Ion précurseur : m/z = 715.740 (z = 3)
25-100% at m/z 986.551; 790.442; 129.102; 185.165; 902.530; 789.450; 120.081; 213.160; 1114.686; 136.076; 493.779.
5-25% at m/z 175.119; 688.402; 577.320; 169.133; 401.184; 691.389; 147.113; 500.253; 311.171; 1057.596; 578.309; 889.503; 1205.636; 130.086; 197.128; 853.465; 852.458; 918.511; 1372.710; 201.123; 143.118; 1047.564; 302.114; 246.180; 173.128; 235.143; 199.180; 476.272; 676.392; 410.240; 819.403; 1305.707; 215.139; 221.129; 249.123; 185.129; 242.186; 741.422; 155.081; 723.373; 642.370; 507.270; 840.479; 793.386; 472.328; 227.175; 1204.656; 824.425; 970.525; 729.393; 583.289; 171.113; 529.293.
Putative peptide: VLKPGM[Oxidation]VVTFAPVNVTTEVK
ID confidence: 0.90
Theoretical neutral mass: 2144.1915 Da
Share of listed intensity explained: 61%
Precursor neutral mass: 2144.198 Da
Order not fixed by the main ion series: V1-L2, K3-M6, T17-E18
Peak identities: 120.08 (immonium F); 129.10 (y1-H2O); 130.09 (y1-NH3); 147.11 (y1); 155.08 (int(PG)); 169.13 (int(PV-CO)); 173.13 (int(VT-CO)); 185.17 (a2); 197.13 (int(PV)); 201.12 (int(VT)); 213.16 (b2); 221.13 (int(TF-CO)); 242.19 (int(LK)); 246.18 (y2); 249.12 (int(TF)); 302.11 (int(PGM[Oxidation])); 311.17 (int(PVN)); 401.18 (int(PGM[Oxidation]V)); 410.24 (int(PVNV)); 476.27 (y4); 493.78 (y9(2+)); 500.25 (int(PGM[Oxidation]VV)); 529.29 (y10(2+)); 577.32 (y5); 642.37 (b6); 676.39 (y6); 741.42 (b7); 790.44 (y7); 889.50 (y8); 986.55 (y9); 1057.60 (y10); 1204.66 (y11); 1305.71 (y12)

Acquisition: Sampled organism(s): Homo sapiens. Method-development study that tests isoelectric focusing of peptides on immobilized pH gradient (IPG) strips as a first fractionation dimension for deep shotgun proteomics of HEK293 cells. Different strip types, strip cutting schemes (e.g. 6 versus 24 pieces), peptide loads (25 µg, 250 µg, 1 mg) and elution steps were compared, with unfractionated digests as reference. Conditions of this sample: run type: fraction series; strain: HEK293; material: cells; dose: 250 µg peptide; fraction: 05. Precursors were fragmented using HCD.